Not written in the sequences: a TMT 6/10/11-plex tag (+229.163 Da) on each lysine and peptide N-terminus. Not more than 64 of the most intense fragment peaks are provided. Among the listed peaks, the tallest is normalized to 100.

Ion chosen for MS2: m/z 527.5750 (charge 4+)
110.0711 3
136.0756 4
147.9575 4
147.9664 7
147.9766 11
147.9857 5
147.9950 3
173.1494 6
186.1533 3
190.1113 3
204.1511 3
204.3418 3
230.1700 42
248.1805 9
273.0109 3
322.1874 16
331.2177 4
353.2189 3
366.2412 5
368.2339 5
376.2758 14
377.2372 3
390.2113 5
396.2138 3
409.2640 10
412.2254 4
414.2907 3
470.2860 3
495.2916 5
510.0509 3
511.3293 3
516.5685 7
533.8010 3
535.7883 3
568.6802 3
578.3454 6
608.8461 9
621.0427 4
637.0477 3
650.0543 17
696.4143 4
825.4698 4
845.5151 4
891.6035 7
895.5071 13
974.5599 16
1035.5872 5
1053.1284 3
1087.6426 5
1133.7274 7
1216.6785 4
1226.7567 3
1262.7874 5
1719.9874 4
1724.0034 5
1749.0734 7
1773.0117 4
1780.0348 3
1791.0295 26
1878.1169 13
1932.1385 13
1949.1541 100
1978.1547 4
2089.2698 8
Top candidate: EKEELETGKK
Confidence in the match: 99%
Mods: only the fixed ones | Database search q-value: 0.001 | Order not fixed by the main ion series: T7-K9
Fragment assignments: cleaved tag = 230.1700, b4 = 974.5599, y1 = 376.2758, b6^2+ = 608.8461, y6 = 1133.7274, y4 = 891.6035, y9 = 1749.0734, b5 = 1087.6426, y7 = 1262.7874, y8^2+ = 696.4143, b3 = 845.5151, b6 = 1216.6785, a1 = 331.2177

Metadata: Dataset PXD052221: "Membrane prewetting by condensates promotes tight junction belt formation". Sample from Canis lupus familiaris. Sample conditions: strain: MDCK-II. For digestion, trypsin was used. Recorded on Orbitrap Fusion Lumos.